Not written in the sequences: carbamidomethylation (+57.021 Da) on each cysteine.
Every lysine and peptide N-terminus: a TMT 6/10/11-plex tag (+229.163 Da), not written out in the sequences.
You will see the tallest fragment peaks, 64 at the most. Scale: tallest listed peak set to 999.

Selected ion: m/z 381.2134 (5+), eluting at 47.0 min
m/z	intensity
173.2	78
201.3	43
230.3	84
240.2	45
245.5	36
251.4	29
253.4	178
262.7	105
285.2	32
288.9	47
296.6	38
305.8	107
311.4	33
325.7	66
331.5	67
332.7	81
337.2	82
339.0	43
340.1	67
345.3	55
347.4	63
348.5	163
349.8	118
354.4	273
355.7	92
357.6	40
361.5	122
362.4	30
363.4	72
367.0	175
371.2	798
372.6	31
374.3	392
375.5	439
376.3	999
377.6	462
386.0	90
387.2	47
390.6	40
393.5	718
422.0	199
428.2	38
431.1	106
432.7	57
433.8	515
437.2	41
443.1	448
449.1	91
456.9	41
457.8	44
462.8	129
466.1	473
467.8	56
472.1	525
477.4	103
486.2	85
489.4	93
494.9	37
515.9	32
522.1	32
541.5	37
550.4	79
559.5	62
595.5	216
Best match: DRFHEQFHSLK
Probability correct: 0.95
Molecular formula: C81[13C]8H134N22[15N]2O22
Calculated monoisotopic mass: 1901.0314 Da
Bonds covered: 8 of 10
Observed mass: 1901.031 Da
Annotated peaks: 376.3 (y1), 489.4 (y2), 431.1 (y5^2), 345.3 (b1), 393.5 (b4^2), 305.8 (b5^3), 595.5 (b7^2), 443.1 (b8^3), 472.1 (b9^3), 377.6 (precursor-H2O^5)

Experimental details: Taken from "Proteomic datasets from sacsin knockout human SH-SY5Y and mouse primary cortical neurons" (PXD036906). Taxonomy: Mus musculus. Proteins were subjected to digestion with trypsin. Frag. method: CID. Expect fragment mass errors of up to 0.5 m/z.